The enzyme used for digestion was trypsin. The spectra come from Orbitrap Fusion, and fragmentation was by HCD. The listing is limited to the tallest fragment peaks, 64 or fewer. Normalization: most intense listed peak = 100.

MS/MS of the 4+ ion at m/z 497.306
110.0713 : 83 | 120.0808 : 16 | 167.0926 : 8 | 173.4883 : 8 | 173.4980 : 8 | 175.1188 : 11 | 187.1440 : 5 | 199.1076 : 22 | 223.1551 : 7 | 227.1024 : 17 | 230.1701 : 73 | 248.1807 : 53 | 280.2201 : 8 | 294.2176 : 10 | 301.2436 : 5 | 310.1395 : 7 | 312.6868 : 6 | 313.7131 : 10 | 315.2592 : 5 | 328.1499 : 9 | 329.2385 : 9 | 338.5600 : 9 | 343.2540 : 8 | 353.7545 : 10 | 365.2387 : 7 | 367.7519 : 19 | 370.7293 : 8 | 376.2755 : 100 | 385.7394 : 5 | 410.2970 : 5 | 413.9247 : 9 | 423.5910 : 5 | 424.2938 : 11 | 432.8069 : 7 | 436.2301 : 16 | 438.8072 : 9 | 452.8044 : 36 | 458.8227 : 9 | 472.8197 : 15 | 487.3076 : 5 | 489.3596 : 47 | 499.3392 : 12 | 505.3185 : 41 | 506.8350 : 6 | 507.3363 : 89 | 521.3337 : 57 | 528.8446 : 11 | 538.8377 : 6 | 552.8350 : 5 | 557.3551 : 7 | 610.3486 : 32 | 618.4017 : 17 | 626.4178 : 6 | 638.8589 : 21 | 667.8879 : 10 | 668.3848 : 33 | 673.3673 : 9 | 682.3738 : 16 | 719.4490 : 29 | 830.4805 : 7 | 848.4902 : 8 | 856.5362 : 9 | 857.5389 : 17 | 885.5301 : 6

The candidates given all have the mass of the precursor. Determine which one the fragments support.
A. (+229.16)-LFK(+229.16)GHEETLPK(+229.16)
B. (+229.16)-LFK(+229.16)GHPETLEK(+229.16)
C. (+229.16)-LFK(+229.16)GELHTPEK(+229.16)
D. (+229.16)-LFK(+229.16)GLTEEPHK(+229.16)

B, which is (+229.16)-LFK(+229.16)GHPETLEK(+229.16).

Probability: 0.99
Fragment ions: 110.0713: imm H, 120.0808: imm F, 230.1701: cleaved tag, 310.1395: internal PET-H2O, 315.2592: a1, 328.1499: internal PET, 343.2540: b1, 376.2755: y1, 424.2938: b3^2, 452.8044: b4^2, 487.3076: y2-H2O, 505.3185: y2, 521.3337: b5^2, 618.4017: y3, 719.4490: y4, 830.4805: y5-H2O, 848.4902: y5